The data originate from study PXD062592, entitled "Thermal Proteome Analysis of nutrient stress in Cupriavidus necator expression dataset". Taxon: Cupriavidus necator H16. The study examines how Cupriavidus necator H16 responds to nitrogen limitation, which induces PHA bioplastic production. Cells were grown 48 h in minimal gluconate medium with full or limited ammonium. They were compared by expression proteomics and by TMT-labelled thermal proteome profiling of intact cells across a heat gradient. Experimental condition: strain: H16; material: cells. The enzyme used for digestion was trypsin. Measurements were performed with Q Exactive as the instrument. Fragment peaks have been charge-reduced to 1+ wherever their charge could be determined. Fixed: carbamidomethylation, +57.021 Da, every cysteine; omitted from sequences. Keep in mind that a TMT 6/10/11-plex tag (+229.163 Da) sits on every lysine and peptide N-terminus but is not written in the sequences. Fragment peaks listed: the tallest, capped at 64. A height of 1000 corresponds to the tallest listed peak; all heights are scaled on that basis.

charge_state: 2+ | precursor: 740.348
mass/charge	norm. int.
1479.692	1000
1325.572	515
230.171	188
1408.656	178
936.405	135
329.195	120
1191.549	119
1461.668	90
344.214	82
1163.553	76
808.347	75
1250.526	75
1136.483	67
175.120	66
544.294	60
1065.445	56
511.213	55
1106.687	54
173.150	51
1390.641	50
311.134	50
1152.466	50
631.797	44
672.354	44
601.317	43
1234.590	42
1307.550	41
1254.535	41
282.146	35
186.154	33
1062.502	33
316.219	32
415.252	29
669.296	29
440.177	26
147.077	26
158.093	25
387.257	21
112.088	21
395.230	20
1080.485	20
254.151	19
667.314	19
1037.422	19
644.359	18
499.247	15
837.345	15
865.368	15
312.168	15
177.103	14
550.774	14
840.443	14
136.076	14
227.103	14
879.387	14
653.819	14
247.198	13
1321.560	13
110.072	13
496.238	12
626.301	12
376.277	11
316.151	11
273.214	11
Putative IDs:
1) NAEGAPAEAEAAGA plus a sodium ion in place of a proton (+21.982 Da), site not determined - 0.90
Protein: Large ribosomal subunit protein uL10 (rplJ, Q0K604)
Position in protein: 160-173
Taxon: Cupriavidus necator
Neutral mass: 1478.681 Da
What each peak is: {"147.077": "y2+", "440.177": "y5+", "511.213": "y6+", "808.347": "y9+", "879.387": "y10+", "936.405": "y11+", "1065.445": "y12+", "1136.483": "y13+", "344.214": "b1+", "415.252": "b2+", "544.294": "b3+", "601.317": "b4+", "672.354": "b5+", "840.443": "b7+", "1191.549": "b10+", "1390.641": "b13+", "316.219": "a1+", "387.257": "a2+", "644.359": "a5+", "1163.553": "a10+", "1479.692": "precursor+", "230.171": "intact tag"}